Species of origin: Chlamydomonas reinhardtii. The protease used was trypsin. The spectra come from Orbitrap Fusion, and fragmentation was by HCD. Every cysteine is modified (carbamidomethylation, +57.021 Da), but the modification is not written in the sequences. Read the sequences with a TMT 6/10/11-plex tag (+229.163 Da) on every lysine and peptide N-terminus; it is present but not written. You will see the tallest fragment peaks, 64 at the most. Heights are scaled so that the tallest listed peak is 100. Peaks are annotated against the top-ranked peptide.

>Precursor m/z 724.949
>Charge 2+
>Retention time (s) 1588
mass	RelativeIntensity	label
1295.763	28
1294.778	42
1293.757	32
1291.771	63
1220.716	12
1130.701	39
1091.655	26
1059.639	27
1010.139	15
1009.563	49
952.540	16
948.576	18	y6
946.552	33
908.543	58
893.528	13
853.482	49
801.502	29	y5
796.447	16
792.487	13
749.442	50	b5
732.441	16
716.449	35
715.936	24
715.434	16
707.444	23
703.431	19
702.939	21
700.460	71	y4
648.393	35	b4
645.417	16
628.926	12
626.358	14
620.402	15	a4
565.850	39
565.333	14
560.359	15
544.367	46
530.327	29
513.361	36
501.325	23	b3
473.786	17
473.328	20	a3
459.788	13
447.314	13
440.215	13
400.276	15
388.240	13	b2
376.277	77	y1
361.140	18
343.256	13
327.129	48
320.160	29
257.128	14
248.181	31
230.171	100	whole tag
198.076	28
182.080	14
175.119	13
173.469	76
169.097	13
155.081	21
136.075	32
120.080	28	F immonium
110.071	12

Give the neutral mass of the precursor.
In daltons, 1447.883, from (m/z − 1.00728) × 2.

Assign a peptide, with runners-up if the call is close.
GTLFTPLNK
Chance of being right: 95%

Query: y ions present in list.
y1, y4, y5 and y6.

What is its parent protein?
Isopropylmalate dehydrogenase-like domain-containing protein (CHLRE_17g728800v5, A8J6V1), residues 112 to 120.

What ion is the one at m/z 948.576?
m/z 948.576 = y6; the last 6 residues (FTPLNK), charge 1+.

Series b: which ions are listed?
b2, b3, b4 and b5.